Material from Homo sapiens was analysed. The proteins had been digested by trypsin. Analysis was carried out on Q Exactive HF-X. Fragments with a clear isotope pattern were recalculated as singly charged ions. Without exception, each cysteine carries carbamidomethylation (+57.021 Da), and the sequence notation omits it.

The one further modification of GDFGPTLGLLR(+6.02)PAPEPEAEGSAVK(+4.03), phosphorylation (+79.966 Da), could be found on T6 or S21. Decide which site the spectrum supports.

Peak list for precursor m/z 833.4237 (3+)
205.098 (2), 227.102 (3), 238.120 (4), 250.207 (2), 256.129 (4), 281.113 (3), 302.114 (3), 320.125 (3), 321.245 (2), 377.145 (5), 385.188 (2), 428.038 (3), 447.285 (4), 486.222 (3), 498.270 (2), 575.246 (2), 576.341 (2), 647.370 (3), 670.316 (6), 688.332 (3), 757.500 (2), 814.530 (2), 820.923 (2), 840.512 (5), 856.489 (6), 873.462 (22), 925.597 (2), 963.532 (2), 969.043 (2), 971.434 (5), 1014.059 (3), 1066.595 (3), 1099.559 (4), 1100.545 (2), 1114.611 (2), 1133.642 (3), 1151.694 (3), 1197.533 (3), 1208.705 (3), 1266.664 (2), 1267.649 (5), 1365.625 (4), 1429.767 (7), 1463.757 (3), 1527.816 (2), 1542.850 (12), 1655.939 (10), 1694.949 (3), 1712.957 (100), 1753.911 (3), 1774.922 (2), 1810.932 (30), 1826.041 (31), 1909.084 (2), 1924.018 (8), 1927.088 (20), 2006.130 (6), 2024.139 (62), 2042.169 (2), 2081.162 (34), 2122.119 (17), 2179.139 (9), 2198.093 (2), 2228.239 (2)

The modification is on S21: GDFGPTLGLLR(+6.02)PAPEPEAEGS(+79.97)AVK(+4.03). S21 fits y9 at 971.434, y17 at 1810.932 and y18 at 1924.018; the alternative, T6, fails to.

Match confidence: 99%
Assignments:
1712.957 → y17-H3PO4
2024.139 → y20-H3PO4
2081.162 → y21-H3PO4
1826.041 → y18-H3PO4
1810.932 → y17
873.462 → y9-H3PO4
1927.088 → y19-H3PO4
2122.119 → y20
1542.850 → y15-H3PO4
1655.939 → y16-H3PO4
2179.139 → y21
1924.018 → y18
1429.767 → y14-H3PO4
670.316 → b7-H2O
1267.649 → y13-H3PO4
377.145 → b4
971.434 → y9
1099.559 → y11-H3PO4
1365.625 → y13
256.129 → int(GPT)
238.120 → int(GPT-H2O)
447.285 → y5-H3PO4
227.102 → int(PE)
688.332 → b7
1753.911 → b17
320.125 → b3
647.370 → y7-H3PO4
486.222 → y9++
302.114 → b3-H2O
1133.642 → b11
1197.533 → y11
321.245 → y3
820.923 → y15++
2228.239 → y22-H3PO4
250.207 → y2
205.098 → int(FG)
575.246 → b6
1527.816 → b15
1114.611 → y22-H3PO4++